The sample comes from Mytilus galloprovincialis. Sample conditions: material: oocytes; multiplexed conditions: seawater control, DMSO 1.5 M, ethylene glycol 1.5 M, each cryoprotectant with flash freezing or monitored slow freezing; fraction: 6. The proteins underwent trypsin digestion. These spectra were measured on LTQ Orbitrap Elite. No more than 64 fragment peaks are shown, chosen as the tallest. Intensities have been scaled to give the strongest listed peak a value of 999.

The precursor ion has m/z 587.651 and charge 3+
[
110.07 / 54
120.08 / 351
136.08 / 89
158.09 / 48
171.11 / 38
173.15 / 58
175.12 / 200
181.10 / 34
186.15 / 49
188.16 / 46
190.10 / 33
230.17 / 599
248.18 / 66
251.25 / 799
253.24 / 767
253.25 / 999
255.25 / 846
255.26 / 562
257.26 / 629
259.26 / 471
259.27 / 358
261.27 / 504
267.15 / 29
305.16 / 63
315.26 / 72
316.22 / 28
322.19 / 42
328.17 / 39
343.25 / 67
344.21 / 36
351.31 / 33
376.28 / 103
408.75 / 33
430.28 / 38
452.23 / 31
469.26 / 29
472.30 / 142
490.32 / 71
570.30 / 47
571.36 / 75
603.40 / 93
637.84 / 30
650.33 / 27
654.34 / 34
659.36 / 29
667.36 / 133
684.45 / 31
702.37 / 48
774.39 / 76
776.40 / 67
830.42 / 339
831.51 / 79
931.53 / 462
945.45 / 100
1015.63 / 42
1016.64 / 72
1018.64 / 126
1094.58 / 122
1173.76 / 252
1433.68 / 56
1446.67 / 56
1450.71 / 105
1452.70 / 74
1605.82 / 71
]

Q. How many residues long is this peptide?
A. Residue count: 10.

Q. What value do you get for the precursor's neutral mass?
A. Applying (m/z − 1.00728) × 3 yields 1759.931 Da.

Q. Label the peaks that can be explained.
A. 175.12: y(1), 322.19: y(2), 469.26: y(3), 570.30: y(4), 667.36: y(5), 830.42: y(6), 945.45: y(7), 344.21: b(1), 408.75: b(3)++, 931.53: b(4), 1094.58: b(5), 158.09: y(1)-NH3, 305.16: y(2)-NH3, 452.23: y(3)-NH3, 650.33: y(5)-NH3, 684.45: b(2)-NH3, 637.84: b(7)-H2O++, 316.22: a(1), 120.08: immonium F, 136.08: immonium Y, 230.17: whole tag

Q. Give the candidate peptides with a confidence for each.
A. (+229.16)-NK(+229.16)DDYPTFFR - 0.99